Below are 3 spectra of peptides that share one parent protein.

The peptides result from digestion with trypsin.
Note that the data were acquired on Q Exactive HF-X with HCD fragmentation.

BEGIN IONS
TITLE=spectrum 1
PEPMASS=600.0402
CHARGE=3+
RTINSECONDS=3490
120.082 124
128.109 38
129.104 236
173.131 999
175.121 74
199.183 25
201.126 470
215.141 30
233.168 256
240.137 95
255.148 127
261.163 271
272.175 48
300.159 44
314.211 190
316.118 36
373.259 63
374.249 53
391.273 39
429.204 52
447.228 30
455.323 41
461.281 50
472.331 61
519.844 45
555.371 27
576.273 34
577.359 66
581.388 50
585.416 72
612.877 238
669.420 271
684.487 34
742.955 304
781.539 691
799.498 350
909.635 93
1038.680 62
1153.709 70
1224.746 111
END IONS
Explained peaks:
* 120.082 = imm. F
* 173.131 = a2
* 175.121 = y1
* 201.126 = b2
* 233.168 = LF-28 internal
* 261.163 = LF internal
* 300.159 = IAD internal
* 314.211 = b3
* 316.118 = ADE internal
* 373.259 = y3
* 374.249 = ILF internal
* 391.273 = y7^2+
* 429.204 = IADE internal
* 447.228 = FIAD internal
* 455.323 = y8^2+
* 461.281 = b4
* 472.331 = y4
* 519.844 = y9^2+
* 577.359 = y10^2+
* 585.416 = y5
* 612.877 = y11^2+
* 669.420 = y12^2+
* 684.487 = y6
* 742.955 = y13^2+
* 781.539 = y7
* 799.498 = y14^2+
* 909.635 = y8
* 1038.680 = y9
* 1153.709 = y10
* 1224.746 = y11
Suggested sequence: SILFIADEKPVLVVVR (confidence 0.99)

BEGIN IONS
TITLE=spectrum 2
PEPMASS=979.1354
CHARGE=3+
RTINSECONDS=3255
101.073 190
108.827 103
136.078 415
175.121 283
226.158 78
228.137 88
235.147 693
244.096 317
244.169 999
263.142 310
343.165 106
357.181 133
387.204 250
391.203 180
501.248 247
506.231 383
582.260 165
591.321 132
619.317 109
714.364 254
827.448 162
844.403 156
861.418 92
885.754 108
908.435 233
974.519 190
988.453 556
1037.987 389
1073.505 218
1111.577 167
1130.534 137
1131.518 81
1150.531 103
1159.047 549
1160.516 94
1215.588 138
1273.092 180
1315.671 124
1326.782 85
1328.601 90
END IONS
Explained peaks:
* 101.073 = imm. Q
* 136.078 = imm. Y
* 175.121 = y1
* 228.137 = VQ internal
* 235.147 = a2
* 244.096 = QD internal
* 263.142 = b2
* 343.165 = VQD internal
* 357.181 = QDL internal
* 387.204 = y3
* 391.203 = b3
* 501.248 = y4
* 506.231 = b4
* 591.321 = a5
* 619.317 = b5
* 714.364 = y6
* 827.448 = y7
* 844.403 = y14^2+
* 861.418 = b8
* 908.435 = y16^2+
* 974.519 = y8
* 988.453 = y17^2+
* 1037.987 = y18^2+
* 1073.505 = y19^2+
* 1111.577 = y9
* 1130.534 = y20^2+
* 1150.531 = y21-17^2+
* 1159.047 = y21^2+
* 1160.516 = b11-17
* 1215.588 = y22^2+
* 1273.092 = y23^2+
* 1315.671 = y11
* 1328.601 = y24-17^2+
Suggested sequence: YVQDLGNAVC(cam)GANEEGFHFINVNPDR (confidence 0.99)

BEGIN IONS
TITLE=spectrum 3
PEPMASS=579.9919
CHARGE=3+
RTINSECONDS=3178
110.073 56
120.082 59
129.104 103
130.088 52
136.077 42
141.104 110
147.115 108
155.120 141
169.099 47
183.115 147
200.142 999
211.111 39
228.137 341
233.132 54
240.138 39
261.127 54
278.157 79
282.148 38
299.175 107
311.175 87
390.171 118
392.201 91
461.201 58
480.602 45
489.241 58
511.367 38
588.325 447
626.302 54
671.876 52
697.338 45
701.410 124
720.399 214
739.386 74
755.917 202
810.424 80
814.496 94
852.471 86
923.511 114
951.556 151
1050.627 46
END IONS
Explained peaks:
* 110.073 = imm. H
* 129.104 = y1-18
* 130.088 = y1-17
* 136.077 = imm. Y
* 141.104 = AP-28 internal
* 147.115 = y1
* 169.099 = AP internal
* 200.142 = a2
* 211.111 = b2-17
* 228.137 = b2
* 261.127 = y2-17
* 278.157 = y2
* 282.148 = b3-17
* 299.175 = b3
* 311.175 = PVN internal
* 390.171 = PYE internal
* 392.201 = y3
* 480.602 = y12^3+
* 489.241 = PYEV internal
* 588.325 = y5
* 626.302 = PYEVH internal
* 671.876 = y11^2+
* 701.410 = y6
* 720.399 = y12^2+
* 739.386 = PYEVHL internal
* 755.917 = y13^2+
* 814.496 = y7
* 951.556 = y8
* 1050.627 = y9
Suggested sequence: NIAPYEVHLIPVNMK (confidence 0.99)

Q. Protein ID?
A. Proline--tRNA ligase (proS, A0AAW9JR97, Carnobacterium maltaromaticum).

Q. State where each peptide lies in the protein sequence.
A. SILFIADEKPVLVVVR (280-295), YVQDLGNAVCGANEEGFHFINVNPDR (349-374), NIAPYEVHLIPVNMK (467-481).

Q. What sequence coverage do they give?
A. The protein has 568 residues and they cover 57 of them (10%).